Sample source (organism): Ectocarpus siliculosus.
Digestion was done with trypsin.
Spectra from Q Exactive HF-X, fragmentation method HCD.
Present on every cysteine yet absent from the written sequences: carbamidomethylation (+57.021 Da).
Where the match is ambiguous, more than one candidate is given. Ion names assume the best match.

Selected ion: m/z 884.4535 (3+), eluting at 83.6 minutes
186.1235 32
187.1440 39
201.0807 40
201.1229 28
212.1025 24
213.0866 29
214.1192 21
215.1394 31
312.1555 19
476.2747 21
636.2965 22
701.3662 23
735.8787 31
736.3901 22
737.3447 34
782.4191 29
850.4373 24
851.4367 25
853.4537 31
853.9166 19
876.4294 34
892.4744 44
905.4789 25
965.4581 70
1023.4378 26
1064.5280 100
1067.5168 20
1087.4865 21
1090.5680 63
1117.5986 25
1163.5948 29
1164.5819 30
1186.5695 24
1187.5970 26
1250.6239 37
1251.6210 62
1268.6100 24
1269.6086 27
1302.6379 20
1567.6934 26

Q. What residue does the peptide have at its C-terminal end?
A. Lysine [K].

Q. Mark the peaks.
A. [(187.1440, "a2"), (213.0866, "internal-PN[+0.9840]"), (215.1394, "b2"), (312.1555, "internal-PN[+0.9840]V"), (476.2747, "y4"), (636.2965, "y5"), (701.3662, "b13²⁺"), (735.8787, "b14-H2O²⁺"), (737.3447, "y6"), (850.4373, "y7"), (851.4367, "y7 M+1"), (892.4744, "b8"), (965.4581, "y8"), (1064.5280, "y9"), (1090.5680, "b10"), (1163.5948, "y10"), (1250.6239, "y11"), (1269.6086, "y23²⁺"), (1302.6379, "b12")]

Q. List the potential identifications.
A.
- LTGM[+15.9949]AFRVPTPN[+0.9840]VSVVDLTCTLDK, 95%

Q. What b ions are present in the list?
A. b2, b8, b10, b12 and b13.

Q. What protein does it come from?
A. Glyceraldehyde-3-phosphate dehydrogenase (GAP, D7FSU9), residues 270 to 293.